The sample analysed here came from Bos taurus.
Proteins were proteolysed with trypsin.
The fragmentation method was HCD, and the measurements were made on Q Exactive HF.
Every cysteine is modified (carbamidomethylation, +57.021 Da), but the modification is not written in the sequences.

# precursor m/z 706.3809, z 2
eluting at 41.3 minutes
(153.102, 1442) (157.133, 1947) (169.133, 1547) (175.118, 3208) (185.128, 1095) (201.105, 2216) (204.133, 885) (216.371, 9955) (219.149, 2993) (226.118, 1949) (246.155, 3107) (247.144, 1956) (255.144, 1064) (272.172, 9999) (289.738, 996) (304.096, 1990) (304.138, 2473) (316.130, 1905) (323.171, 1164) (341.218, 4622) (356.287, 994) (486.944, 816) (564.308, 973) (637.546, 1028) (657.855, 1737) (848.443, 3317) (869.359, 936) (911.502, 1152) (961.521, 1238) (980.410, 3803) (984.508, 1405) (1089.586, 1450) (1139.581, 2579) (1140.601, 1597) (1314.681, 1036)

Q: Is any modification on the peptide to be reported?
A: No, none.

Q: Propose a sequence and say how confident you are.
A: PPQQISISSVEAR
How sure: almost certain

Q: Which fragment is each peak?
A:
- y1, 175.118
- y2, 246.155
- b3, 323.171
- b5, 564.308
- y12²⁺, 657.855
- y8, 848.443
- y9, 961.521
- y10, 1089.586
- y12, 1314.681

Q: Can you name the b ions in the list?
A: b3 and b5.